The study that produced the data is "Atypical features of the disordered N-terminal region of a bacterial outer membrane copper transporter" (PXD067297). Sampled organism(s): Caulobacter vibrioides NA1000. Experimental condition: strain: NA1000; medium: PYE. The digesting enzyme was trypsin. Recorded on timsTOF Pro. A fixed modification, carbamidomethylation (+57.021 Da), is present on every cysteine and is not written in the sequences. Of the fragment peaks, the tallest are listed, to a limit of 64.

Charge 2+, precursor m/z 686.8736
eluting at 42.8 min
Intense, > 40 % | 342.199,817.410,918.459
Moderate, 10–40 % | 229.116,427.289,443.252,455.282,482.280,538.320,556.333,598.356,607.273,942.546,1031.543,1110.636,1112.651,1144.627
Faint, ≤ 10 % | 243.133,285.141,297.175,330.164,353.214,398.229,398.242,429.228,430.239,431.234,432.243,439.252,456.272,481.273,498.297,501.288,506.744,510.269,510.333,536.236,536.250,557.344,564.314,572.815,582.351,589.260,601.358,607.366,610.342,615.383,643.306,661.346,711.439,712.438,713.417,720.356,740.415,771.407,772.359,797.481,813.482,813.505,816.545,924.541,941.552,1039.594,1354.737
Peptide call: VELITPIAMEEK
Conf.: almost certain
Mods: none | Chemical formula: C61H105N13O20S | Theoretical neutral mass: 1371.7320 Da | Matched intensity: 55% | From protein: Elongation factor Tu (tufA, Q99QM0) | Species: Caulobacter vibrioides | Observed mass: 1371.733 Da | Stretches of unproven order: V1-E2, M9-K12
Assignments: y7 at 817.410 | y8 at 918.459 | b3 at 342.199 | y9 at 1031.543 | y10 at 1144.627 | b2 at 229.116 | b5 at 556.333 | b5-H2O at 538.320 | b4 at 455.282 | y5 at 607.273 | a4 at 427.289 | y10^2 at 572.815 | y4 at 536.236 | internal-EL at 243.133 | y6 at 720.356 | y5-H2O at 589.260